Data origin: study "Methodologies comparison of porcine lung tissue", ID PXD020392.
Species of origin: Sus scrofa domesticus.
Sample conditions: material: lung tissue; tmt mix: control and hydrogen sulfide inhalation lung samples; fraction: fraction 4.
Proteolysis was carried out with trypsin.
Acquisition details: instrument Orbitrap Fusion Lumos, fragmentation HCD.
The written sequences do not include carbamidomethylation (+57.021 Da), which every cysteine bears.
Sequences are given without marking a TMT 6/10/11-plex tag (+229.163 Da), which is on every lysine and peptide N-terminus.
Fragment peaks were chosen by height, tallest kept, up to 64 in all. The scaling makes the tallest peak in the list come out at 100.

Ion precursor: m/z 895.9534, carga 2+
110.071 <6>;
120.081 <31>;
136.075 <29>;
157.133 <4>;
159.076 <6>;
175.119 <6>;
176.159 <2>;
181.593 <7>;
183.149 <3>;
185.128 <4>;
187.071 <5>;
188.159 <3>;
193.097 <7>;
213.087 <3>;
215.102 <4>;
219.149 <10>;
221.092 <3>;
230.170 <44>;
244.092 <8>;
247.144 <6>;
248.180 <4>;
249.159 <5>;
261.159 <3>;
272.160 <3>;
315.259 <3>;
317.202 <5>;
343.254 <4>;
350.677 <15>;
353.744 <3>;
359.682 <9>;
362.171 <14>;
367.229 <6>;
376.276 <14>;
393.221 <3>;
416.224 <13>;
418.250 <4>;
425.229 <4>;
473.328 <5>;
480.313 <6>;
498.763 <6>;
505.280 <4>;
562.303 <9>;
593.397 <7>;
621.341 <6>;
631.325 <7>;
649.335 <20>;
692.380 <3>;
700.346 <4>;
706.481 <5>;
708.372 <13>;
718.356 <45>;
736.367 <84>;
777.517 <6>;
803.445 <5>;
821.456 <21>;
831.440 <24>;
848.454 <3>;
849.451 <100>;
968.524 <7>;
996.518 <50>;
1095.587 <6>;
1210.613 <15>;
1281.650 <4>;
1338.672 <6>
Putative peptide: STSGSSIFVDAGYLAS
Confidence: 99%
Other candidates: none found
Modified residues: only the fixed ones
Precursor mass error: -0.8 ppm
Backbone bonds with an ion: 12 of 15
Neutral mass: 1789.892 Da
Fragment ions:
317.20  b1+
418.25  b2+
505.28  b3+
562.30  b4+
649.34  b5+
736.37  b6+
849.45  b7+
996.52  b8+
1095.59  b9+
1210.61  b10+
1281.65  b11+
1338.67  b12+
159.08  y2-H2O+
272.16  y3-H2O+
631.33  b5-H2O+
718.36  b6-H2O+
831.44  b7-H2O+
621.34  a5+
708.37  a6+
821.46  a7+
968.52  a8+
157.13  internal LA-CO
185.13  internal LA
187.07  internal DA
193.10  internal GY-CO
215.10  internal VD
219.15  internal FV-CO
221.09  internal GY
244.09  internal DAG
247.14  internal FV
261.16  internal IF
362.17  internal FVD
120.08  imm(F)
136.08  imm(Y)
230.17  cleaved tag